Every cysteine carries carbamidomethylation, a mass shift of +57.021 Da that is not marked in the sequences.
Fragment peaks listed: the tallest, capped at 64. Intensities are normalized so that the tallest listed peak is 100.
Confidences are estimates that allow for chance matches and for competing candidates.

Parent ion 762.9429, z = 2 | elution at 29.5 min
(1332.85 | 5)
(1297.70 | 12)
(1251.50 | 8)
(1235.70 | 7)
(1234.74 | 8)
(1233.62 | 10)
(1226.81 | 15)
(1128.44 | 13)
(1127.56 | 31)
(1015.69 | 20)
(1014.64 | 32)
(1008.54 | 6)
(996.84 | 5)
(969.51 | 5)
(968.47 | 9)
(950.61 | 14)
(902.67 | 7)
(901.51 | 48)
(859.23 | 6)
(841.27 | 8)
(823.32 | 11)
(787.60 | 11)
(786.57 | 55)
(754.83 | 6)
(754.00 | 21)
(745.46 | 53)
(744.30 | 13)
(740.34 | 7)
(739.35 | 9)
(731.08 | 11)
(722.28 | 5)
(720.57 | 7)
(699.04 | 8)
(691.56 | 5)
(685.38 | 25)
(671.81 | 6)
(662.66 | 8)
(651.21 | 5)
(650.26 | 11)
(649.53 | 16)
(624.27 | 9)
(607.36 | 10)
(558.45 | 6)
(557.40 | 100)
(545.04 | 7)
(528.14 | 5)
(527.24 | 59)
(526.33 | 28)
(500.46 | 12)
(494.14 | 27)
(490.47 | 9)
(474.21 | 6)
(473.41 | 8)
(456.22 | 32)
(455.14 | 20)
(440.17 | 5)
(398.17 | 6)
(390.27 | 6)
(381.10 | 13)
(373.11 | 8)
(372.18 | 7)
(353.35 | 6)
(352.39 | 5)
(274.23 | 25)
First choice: QVAVLLDTKGPEVR
Probability correct: 99%
PTMs: none
Molecular formula: C67H117N19O21
Explained intensity: 56%
Bonds covered: 11 of 13
Neutral mass: 1523.871 Da
Order taken from the database: P11-E12, V13-R14
Peak assignments: y2 (274.23) | b4-NH3 (381.10) | b4 (398.17) | y4 (500.46) | y5 (557.40) | y5+i (558.45) | b6-NH3 (607.36) | b6 (624.27) | y12²⁺ (649.53) | y6 (685.38) | y13²⁺ (699.04) | b7 (739.35) | prec-H2O²⁺ (754.00) | y7 (786.57) | y7+i (787.60) | y8 (901.51) | y8+i (902.67) | b9-H2O (950.61) | b9 (968.47) | b9+i (969.51) | b10-NH3 (1008.54) | y9 (1014.64) | y9+i (1015.69) | y10 (1127.56) | y10+i (1128.44) | y11 (1226.81) | b12-H2O (1233.62) | y12 (1297.70) | b13-H2O (1332.85)

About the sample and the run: Experimental condition: organism: Thraustochytrium sp; strain: ATCC 26185; material: cells; treatment: NaCl 0 g/L. Proteolytic enzyme: trypsin. Precursors were fragmented using CID. Fragment m/z values are accurate only to about 0.5.